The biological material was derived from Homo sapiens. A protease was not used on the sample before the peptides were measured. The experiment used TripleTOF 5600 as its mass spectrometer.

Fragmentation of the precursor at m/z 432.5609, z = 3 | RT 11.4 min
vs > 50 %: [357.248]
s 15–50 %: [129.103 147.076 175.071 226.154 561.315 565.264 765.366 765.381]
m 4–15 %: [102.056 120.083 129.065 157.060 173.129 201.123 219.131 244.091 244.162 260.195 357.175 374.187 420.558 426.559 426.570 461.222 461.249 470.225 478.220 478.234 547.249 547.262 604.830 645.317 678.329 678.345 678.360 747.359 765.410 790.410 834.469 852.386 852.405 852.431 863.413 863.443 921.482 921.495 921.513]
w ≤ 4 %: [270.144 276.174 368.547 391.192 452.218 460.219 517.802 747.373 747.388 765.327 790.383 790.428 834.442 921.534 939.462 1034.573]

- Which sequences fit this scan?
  {"SSSISSFKDPKI": "confident, 98%"}

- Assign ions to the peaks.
  120.08 (imm F), 147.08 (a2+), 157.06 (b2-H2O+), 175.07 (b2+), 244.09 (b3-H2O+), 260.20 (y2+), 357.18 (b4-H2O+), 357.25 (y3+), 426.56 (precursor-H2O+++), 461.22 (b9-H2O++), 461.25 (y8++), 470.23 (b9++), 517.80 (y9++), 561.32 (y10++), 604.83 (y11++), 834.47 (y7+), 921.51 (y8+), 1034.57 (y9+)

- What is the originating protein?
  Plastin-2 (LCP1, P13796), residues 535 to 546.

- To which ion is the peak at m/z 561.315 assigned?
  The annotation at m/z 561.315 is y10++, which stands for the last 10 residues (SISSFKDPKI), charge 2+.

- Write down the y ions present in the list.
  y2, y3, y7, y8, y9, y10 and y11.

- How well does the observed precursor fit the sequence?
  Taking 432.5662 as the calculated m/z, the error equals -12.3 ppm.